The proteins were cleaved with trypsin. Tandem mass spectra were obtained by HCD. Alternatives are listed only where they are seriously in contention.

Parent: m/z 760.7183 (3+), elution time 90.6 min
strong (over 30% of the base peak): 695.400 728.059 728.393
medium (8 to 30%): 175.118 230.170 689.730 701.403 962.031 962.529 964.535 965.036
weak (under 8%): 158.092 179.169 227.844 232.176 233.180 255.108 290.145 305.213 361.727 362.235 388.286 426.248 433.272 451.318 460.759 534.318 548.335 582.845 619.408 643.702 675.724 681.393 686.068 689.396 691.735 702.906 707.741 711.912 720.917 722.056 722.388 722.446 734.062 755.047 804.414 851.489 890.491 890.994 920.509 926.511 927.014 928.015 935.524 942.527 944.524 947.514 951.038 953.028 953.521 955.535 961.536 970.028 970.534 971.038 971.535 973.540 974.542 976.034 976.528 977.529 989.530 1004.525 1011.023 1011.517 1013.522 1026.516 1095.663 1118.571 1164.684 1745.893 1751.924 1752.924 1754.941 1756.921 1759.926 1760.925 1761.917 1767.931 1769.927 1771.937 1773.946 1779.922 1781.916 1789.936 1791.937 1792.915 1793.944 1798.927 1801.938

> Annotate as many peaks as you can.
y1-17 (158.092); y1 (175.118); y2 (290.145); intact tag (305.213); y3^2 (361.727); b1 (362.235); y4^2 (426.248); b2 (433.272); y5-98^2 (460.759); b3 (534.318); b5^2 (548.335); b6-98^2 (582.845); y3 (722.446); precursor-98^3 (728.059); precursor-98^3+i (728.393); precursor-17^3 (755.047); y4 (851.489); y5-98 (920.509); b10-98^2 (1004.525); b5 (1095.663); b6-98 (1164.684)

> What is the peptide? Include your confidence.
[TMTpro]-GATK[TMTpro]ES[Phospho]S[Phospho]EK[TMTpro]DR (99%)

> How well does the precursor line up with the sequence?
The mass error is -2.2 ppm, as the calculated m/z is 760.7200.